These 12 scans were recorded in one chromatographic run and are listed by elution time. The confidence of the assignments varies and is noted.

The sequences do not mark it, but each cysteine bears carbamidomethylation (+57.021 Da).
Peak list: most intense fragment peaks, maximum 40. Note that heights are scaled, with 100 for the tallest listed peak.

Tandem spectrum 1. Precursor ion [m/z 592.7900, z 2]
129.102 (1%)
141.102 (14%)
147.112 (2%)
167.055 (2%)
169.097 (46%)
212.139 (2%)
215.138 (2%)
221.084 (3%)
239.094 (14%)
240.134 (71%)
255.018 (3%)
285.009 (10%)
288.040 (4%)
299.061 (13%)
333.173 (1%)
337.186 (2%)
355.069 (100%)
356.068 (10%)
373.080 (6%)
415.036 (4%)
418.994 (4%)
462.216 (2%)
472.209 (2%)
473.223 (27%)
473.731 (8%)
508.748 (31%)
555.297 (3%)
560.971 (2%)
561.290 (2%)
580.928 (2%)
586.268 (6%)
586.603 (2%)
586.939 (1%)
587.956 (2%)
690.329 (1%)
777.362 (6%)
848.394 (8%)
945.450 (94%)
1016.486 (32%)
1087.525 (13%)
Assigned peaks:
- y1 +K, 147.112
- y3 +GQ(+0.98), 333.173
- y4 +E, 462.216
- y5 +V, 561.290
- y6 +E, 690.329
- y7 +S, 777.362
- y8 +A, 848.394
- y9 +P, 945.450
- y10 +A, 1016.486
- y10²⁺, 508.748
- y11 +A, 1087.525
- b2 +PA, 169.097
- b3 +A, 240.134
- b4 +P, 337.186
- y1-H2O, 129.102
- a2, 141.102
- a3, 212.139
Best match: PAAPASEVEGQ(+0.98)K
Estimated confidence: 0.99
Calculated monoisotopic mass: 1183.5721 Da; Precursor error: -5.6 ppm

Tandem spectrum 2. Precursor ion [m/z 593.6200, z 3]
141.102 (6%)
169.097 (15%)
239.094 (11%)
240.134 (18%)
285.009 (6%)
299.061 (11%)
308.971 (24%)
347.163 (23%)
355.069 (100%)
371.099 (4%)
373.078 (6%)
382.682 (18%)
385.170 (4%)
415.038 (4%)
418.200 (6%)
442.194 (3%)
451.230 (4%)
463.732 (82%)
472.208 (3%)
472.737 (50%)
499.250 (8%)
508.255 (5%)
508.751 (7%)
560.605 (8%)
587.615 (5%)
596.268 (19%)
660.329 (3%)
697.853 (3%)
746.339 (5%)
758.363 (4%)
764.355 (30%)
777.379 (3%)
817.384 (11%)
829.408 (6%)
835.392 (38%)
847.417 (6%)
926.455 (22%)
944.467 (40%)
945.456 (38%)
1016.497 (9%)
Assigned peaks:
- y8, 847.417
- y9 +P, 944.467
- y9²⁺, 472.737
- y10²⁺ +A, 508.255
- y15²⁺, 697.853
- b4, 385.170
- b5 +G, 442.194
- b7 +PG, 596.268
- b9 +PA, 764.355
- b10 +A, 835.392
- y7-H2O, 758.363
- y8-H2O, 829.408
- y9-H2O, 926.455
- y9-H2O²⁺, 463.732
- y10-H2O²⁺, 499.250
- y14-H2O²⁺, 660.329
- b9-H2O, 746.339
- b10-H2O, 817.384
- parent-H2O³⁺, 587.615
- int PA-CO, 141.102
- int PA, 169.097
- int PAA, 240.134
Best match: SPAEGPGPAAPASEVEGQK
Estimated confidence: 0.85
Alternative assignments: another sequence or form (prob. 0.15)
Calculated monoisotopic mass: 1777.8483 Da; Precursor error: -5.7 ppm

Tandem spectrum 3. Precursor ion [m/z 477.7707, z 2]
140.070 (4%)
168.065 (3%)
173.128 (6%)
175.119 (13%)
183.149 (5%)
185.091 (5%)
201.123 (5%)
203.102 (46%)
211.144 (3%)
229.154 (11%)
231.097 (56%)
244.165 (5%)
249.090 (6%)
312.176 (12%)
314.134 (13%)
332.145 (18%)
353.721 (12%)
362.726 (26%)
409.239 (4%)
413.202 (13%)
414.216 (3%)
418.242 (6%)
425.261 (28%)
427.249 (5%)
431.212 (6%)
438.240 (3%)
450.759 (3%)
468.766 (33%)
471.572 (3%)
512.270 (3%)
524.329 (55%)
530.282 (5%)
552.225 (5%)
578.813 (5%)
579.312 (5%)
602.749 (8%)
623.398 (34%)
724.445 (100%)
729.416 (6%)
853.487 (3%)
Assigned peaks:
- y1 +R, 175.119
- y2 +H, 312.176
- y3 +L, 425.261
- y4 +V, 524.329
- y5 +V, 623.398
- y6 +T, 724.445
- y6²⁺, 362.726
- y7 +E, 853.487
- y7²⁺, 427.249
- b2 +TE, 231.097
- b3 +T, 332.145
- b4 +V, 431.212
- b5 +V, 530.282
- y6-H2O²⁺, 353.721
- y7-H2O²⁺, 418.242
- b3-H2O, 314.134
- b4-H2O, 413.202
- b5-H2O, 512.270
- a2, 203.102
- parent-H2O²⁺, 468.766
- int TV-CO, 173.128
- int TV, 201.123
Best match: TETVVLHR
Estimated confidence: 0.99
Calculated monoisotopic mass: 953.5294 Da; Precursor error: -2.7 ppm

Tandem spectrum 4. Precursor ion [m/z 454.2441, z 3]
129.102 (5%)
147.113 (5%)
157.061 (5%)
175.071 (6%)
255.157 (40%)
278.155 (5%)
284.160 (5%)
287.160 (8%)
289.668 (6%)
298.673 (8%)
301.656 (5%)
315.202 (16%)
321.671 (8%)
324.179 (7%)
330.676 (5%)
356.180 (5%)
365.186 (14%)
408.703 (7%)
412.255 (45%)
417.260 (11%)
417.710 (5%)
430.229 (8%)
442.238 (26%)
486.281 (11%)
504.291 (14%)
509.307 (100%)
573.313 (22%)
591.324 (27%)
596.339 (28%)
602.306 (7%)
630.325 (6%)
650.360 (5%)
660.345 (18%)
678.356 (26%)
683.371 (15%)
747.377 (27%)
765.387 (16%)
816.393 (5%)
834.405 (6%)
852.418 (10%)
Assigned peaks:
- y1 +K, 147.113
- y3 +PA, 315.202
- y4 +P, 412.255
- y5 +P, 509.307
- y5²⁺, 255.157
- y6 +S, 596.339
- y6²⁺, 298.673
- y7 +S, 683.371
- b3 +RLF, 417.260
- b4 +S, 504.291
- b5 +S, 591.324
- b6 +S, 678.356
- b7 +S, 765.387
- b8 +S, 852.418
- y1-H2O, 129.102
- y6-H2O²⁺, 289.668
- b4-H2O, 486.281
- b5-H2O, 573.313
- b5-H2O²⁺, 287.160
- b6-H2O, 660.345
- b6-H2O²⁺, 330.676
- b7-H2O, 747.377
- b8-H2O, 834.405
- b8-H2O²⁺, 417.710
- a6, 650.360
- int SS-H2O, 157.061
- int SS, 175.071
Best match: RLFSSSSSPPPAK
Estimated confidence: 0.99
Calculated monoisotopic mass: 1359.7147 Da; Precursor error: -3.1 ppm

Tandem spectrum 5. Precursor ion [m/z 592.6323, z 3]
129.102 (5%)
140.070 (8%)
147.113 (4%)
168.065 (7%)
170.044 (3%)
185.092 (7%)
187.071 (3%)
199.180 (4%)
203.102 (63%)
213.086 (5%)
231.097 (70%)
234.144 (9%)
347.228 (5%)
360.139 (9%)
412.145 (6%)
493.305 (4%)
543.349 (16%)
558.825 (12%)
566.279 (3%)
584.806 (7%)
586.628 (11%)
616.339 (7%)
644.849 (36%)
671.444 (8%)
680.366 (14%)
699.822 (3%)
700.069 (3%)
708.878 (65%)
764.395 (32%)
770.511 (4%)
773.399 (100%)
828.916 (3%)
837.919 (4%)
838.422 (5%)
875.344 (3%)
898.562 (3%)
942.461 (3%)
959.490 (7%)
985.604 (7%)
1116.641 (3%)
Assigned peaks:
- y1 +K, 147.113
- y2 +S, 234.144
- y3 +L, 347.228
- y5 +PV, 543.349
- y6 +K, 671.444
- y7 +V, 770.511
- y8 +Q, 898.562
- y9 +S, 985.604
- y9²⁺, 493.305
- y10 +M, 1116.641
- y10²⁺, 558.825
- y11²⁺ +D, 616.339
- y12²⁺ +G, 644.849
- y13²⁺ +A, 680.366
- y14²⁺ +G, 708.878
- y15²⁺ +E, 773.399
- y16²⁺ +E, 837.919
- b2 +TE, 231.097
- b3 +E, 360.139
- y1-H2O, 129.102
- y15-H2O²⁺, 764.395
- y16-H2O²⁺, 828.916
- b2-H2O, 213.086
- a2, 203.102
- parent-H2O³⁺, 586.628
- int EG, 187.071
- y16²⁺+i, 838.422
Best match: TEEGAGDMSQVKPVLSK
Estimated confidence: 0.99
Calculated monoisotopic mass: 1774.8771 Da; Precursor error: -1.1 ppm

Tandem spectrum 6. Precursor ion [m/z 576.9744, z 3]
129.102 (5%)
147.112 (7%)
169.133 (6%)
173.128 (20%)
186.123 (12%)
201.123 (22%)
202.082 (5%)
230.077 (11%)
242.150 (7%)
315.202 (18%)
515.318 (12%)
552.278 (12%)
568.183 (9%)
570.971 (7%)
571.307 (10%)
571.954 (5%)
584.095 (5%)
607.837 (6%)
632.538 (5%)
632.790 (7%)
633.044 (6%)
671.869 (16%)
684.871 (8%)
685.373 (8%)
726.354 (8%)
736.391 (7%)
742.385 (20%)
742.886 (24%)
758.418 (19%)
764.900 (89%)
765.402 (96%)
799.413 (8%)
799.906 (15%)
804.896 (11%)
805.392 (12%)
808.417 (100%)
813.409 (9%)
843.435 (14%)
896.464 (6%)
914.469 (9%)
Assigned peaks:
- y1 +K, 147.112
- y11²⁺, 607.837
- y12²⁺ +Q, 671.869
- y13²⁺ +E, 736.391
- y14²⁺ +G, 764.900
- y15²⁺ +S, 808.417
- b2 +LS, 201.123
- y1-H2O, 129.102
- y15-H2O²⁺, 799.413
- y15-NH3²⁺, 799.906
- a2, 173.128
- parent-H2O³⁺, 570.971
- parent-H2O³⁺+i, 571.307
- y14²⁺+i, 765.402
Best match: LSGEQEVLRGELEAAK
Estimated confidence: 0.90
Calculated monoisotopic mass: 1727.9054 Da; Precursor error: -2.3 ppm

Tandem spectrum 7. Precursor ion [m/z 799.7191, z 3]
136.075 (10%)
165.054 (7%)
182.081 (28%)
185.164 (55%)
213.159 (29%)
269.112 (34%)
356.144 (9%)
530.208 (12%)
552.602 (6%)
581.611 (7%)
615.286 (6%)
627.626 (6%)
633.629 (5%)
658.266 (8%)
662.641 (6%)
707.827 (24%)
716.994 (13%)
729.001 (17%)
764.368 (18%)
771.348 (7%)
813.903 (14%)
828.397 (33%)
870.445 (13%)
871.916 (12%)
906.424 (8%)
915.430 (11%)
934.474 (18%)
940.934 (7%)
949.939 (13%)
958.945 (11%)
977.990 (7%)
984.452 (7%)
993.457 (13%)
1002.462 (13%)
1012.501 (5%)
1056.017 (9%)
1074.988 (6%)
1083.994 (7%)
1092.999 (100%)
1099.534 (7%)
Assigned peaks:
- y1 +Y, 182.081
- y2 +S, 269.112
- y3 +S, 356.144
- y5 +SS, 530.208
- y6 +Q, 658.266
- y7 +L, 771.348
- y20²⁺, 1092.999
- y20³⁺, 729.001
- b2 +LV, 213.159
- b15²⁺, 813.903
- b16²⁺ +L, 870.445
- b17²⁺ +Q, 934.474
- b18²⁺ +S, 977.990
- y20-H2O²⁺, 1083.994
- b19-H2O²⁺, 1012.501
- b20-H2O²⁺, 1056.017
- b21-H2O²⁺, 1099.534
- a2, 185.164
- immonium Y, 136.075
Best match: LVPAGDHWHLSDLGQLQSSSSY
Estimated confidence: 0.90
Calculated monoisotopic mass: 2396.1397 Da; Precursor error: -1.8 ppm

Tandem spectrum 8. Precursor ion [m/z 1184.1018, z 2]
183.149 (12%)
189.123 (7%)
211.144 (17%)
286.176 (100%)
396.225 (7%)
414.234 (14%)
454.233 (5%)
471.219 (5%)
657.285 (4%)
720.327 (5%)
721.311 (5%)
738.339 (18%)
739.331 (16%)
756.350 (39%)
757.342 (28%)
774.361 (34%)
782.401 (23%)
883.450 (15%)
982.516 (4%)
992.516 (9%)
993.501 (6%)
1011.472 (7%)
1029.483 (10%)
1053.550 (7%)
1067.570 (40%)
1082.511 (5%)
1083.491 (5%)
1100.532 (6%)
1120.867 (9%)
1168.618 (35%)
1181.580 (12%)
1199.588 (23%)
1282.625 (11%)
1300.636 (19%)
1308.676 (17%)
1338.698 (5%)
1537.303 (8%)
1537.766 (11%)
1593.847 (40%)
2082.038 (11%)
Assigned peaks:
- y2 +LG, 189.123
- y3 +P, 286.176
- y4 +Q, 414.234
- y10, 1067.570
- y11 +T, 1168.618
- y16, 1593.847
- b8, 774.361
- b11 +PSA, 1029.483
- b13 +AV, 1199.588
- b14 +T, 1300.636
- b21, 2082.038
- y4-H2O, 396.225
- b7-H2O, 657.285
- b8-H2O, 756.350
- b8-NH3, 757.342
- b11-H2O, 1011.472
- b12-H2O, 1082.511
- b12-NH3, 1083.491
- b13-H2O, 1181.580
- b14-H2O, 1282.625
- int PL-CO, 183.149
- int PL, 211.144
- int PLNE, 454.233
Best match: SNTPTSSVPSAAVTPLNESLQPLG
Estimated confidence: 0.90
Calculated monoisotopic mass: 2366.1965 Da; Precursor error: -3.2 ppm

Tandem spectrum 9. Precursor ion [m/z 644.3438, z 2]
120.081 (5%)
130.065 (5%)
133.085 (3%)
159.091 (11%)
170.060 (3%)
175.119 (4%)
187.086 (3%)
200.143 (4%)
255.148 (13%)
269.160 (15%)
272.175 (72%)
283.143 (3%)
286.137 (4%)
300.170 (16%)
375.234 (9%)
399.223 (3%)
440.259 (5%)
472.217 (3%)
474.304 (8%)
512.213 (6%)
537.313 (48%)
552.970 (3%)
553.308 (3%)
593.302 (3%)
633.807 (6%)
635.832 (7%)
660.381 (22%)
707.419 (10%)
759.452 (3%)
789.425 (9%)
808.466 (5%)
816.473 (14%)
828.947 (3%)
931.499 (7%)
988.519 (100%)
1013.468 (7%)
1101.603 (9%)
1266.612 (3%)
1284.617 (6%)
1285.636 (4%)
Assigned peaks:
- y1 +R, 175.119
- y3 +SI, 375.234
- y4 +V, 474.304
- y5 +W, 660.381
- y6 +V, 759.452
- y7 +G, 816.473
- y8 +D, 931.499
- y9 +G, 988.519
- y10 +I, 1101.603
- b2 +WI, 300.170
- b4 +GD, 472.217
- a2, 272.175
- parent-NH3²⁺, 635.832
- int IGD, 286.137
- immonium W, 159.091
Best match: WIGDGVWVSIR
Estimated confidence: 0.99
Calculated monoisotopic mass: 1286.6772 Da; Precursor error: -3.2 ppm

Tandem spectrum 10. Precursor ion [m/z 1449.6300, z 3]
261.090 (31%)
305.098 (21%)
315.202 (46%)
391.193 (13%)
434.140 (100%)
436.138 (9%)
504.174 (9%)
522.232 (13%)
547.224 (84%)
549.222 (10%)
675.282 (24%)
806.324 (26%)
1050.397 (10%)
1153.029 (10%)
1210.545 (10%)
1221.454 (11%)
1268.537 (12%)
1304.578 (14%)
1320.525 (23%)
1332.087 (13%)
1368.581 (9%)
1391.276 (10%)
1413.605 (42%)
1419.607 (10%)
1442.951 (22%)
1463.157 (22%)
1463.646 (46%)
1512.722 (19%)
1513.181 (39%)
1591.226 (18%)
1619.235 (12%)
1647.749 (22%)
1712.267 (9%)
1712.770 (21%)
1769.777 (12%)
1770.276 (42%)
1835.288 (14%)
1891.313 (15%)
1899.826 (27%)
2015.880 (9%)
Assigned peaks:
- b2 +(+42.01)-MM, 305.098
- b3 +E, 434.140
- b4 +I, 547.224
- b5 +Q, 675.282
- b6 +M, 806.324
- b8 +DE, 1050.397
- b11 +GGG, 1221.454
- b12 +V, 1320.525
- int QMDE, 504.174
Best match: (+42.01)-MMEIQMDEGGGVVVYQDDYCSGSVMSERVSGLAGSIYRE
Estimated confidence: 0.60
Alternative assignments: another sequence or form (prob. 0.40)

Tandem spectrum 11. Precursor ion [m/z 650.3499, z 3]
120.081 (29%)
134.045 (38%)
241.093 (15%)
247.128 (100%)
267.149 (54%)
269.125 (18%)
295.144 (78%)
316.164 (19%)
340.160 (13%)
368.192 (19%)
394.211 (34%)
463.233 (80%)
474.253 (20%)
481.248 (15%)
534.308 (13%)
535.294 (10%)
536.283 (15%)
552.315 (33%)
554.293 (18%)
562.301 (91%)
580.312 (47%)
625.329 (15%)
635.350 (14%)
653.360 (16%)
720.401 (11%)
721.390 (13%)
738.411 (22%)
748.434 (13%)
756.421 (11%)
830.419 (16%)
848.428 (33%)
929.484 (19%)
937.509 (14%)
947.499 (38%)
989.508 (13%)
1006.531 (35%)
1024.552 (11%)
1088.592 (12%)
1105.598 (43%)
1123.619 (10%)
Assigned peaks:
- y1 +D, 134.045
- y2 +L, 247.128
- b2 +FF, 295.144
- b3 +V, 394.211
- b4 +S, 481.248
- b5 +V, 580.312
- b8 +PGN, 848.428
- b9 +V, 947.499
- b4-H2O, 463.233
- b5-H2O, 562.301
- b8-H2O, 830.419
- b9-H2O, 929.484
- a2, 267.149
- a5, 552.315
- int PGN, 269.125
- int VPGN, 368.192
- immonium F, 120.081
Best match: FFVSVPGNVLATLNGSVLD
Estimated confidence: 0.90
Calculated monoisotopic mass: 1948.0306 Da; Precursor error: -1.4 ppm

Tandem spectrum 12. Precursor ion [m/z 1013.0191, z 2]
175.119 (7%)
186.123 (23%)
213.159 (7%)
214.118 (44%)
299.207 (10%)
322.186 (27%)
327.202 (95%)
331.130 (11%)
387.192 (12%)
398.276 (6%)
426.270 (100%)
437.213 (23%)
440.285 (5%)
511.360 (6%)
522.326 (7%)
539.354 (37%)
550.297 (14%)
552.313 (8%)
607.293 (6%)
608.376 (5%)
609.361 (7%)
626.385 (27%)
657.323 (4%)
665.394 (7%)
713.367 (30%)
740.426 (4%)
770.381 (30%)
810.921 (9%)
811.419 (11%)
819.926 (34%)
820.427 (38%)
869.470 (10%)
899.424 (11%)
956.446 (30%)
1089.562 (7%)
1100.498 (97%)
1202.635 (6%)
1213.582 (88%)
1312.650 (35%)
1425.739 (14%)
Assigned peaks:
- y1 +R, 175.119
- y2 +F, 322.186
- y3 +D, 437.213
- y4 +I, 550.297
- y5 +Y, 713.367
- y6 +G, 770.381
- y7 +E, 899.424
- y8 +G, 956.446
- y10 +SG, 1100.498
- y11 +I, 1213.582
- y11²⁺, 607.293
- y12 +V, 1312.650
- y13 +L, 1425.739
- int LV, 213.159
Best match: (+43.01)-PLKSMLVISGGEGYIDFR
Estimated confidence: 0.90
Calculated monoisotopic mass: 2024.0401 Da; Precursor error: -8.1 ppm

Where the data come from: Source organism: Homo sapiens. The experiment used HCD for fragmentation.